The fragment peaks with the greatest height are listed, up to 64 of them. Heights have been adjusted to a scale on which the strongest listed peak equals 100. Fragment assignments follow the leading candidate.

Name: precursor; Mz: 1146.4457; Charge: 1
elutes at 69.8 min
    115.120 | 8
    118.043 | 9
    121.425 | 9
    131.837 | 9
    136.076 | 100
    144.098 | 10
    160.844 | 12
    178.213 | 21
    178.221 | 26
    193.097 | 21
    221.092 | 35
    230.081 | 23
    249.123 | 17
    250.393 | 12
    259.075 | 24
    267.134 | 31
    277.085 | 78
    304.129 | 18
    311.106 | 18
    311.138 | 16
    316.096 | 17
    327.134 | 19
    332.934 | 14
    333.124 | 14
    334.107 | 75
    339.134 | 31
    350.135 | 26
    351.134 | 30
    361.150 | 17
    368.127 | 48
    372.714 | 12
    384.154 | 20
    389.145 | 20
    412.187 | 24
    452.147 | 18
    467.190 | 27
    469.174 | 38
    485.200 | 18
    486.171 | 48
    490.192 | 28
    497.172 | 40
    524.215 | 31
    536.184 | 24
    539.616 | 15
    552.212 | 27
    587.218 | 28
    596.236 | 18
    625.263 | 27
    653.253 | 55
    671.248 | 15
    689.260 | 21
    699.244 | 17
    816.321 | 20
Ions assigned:
mz,ion
267.134,y2
221.092,b2
368.127,b3
497.172,b4
249.123,y2-H2O
412.187,y3-H2O
304.129,b3-CH4SO
490.192,b5-CH4SO
536.184,b5-H2O
653.253,b6-CH4SO
699.244,b6-H2O
816.321,b7-CH4SO
193.097,a2
469.174,a4
316.096,int M[+15.9949]EG-H2O
334.107,int M[+15.9949]EG
350.135,int EGY
384.154,int GYY
485.200,int GYYT
136.076,imm. Y
Peptide call: GYM[+15.9949]EGYYTF
Probability: 99%
Elemental formula: C54H67N9O17S
Calculated mass: 1145.4376 Da
Bonds covered: 4 of 8
Protein: F-box only protein 3 (FBXO3, Q9UK99)
Precursor neutral mass: 1145.438 Da
Stretches of unproven order: G1-Y2, G5-Y7, T8-F9

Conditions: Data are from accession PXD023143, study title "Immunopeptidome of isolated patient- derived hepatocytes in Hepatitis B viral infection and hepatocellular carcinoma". Organism(s): Homo sapiens. Experimental condition: extract: HLA-I bound peptides (immunoprecipitation). Prep note: protease digestion skipped. Setup: Orbitrap Fusion Lumos, HCD.